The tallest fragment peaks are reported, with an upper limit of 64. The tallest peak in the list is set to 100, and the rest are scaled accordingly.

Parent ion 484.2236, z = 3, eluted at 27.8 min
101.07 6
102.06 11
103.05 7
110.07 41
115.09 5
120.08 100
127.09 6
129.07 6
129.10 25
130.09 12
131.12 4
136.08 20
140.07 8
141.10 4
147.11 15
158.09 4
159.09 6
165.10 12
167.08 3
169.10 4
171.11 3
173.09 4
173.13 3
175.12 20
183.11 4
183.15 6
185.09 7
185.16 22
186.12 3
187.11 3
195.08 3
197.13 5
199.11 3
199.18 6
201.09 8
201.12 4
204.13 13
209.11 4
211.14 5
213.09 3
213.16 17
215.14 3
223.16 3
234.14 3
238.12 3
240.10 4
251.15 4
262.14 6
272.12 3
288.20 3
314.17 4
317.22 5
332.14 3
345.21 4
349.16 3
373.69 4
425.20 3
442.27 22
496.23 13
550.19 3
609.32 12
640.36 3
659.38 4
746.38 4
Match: FQQDDAHIFC(+71.04)R
Conf.: more likely than not, 65%
Also possible: something unlisted (less likely, 35%)
Measured neutral mass: 1449.649 Da
Ions assigned:
101.07 6 imm(Q)
102.06 11 unknown
103.05 7 unknown
110.07 41 imm(H)
115.09 5 unknown
120.08 100 imm(F)
127.09 6 unknown
129.07 6 unknown
129.10 25 unknown
130.09 12 unknown
131.12 4 unknown
136.08 20 unknown
140.07 8 unknown
141.10 4 unknown
147.11 15 unknown
158.09 4 y1-NH3+
159.09 6 unknown
165.10 12 unknown
167.08 3 unknown
169.10 4 unknown
171.11 3 unknown
173.09 4 unknown
173.13 3 unknown
175.12 20 y1+
183.11 4 unknown
183.15 6 unknown
185.09 7 unknown
185.16 22 unknown
186.12 3 unknown
187.11 3 unknown
195.08 3 unknown
197.13 5 unknown
199.11 3 unknown
199.18 6 unknown
201.09 8 unknown
201.12 4 unknown
204.13 13 unknown
209.11 4 unknown
211.14 5 unknown
213.09 3 unknown
213.16 17 unknown
215.14 3 unknown
223.16 3 unknown
234.14 3 unknown
238.12 3 unknown
240.10 4 unknown
251.15 4 unknown
262.14 6 unknown
272.12 3 unknown
288.20 3 unknown
314.17 4 unknown
317.22 5 unknown
332.14 3 y2-NH3+
345.21 4 unknown
349.16 3 y2+
373.69 4 y5++
425.20 3 unknown
442.27 22 unknown
496.23 13 y3+
550.19 3 unknown
609.32 12 y4+
640.36 3 unknown
659.38 4 unknown
746.38 4 y5+

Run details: The protease here was trypsin. The method of fragmentation was HCD.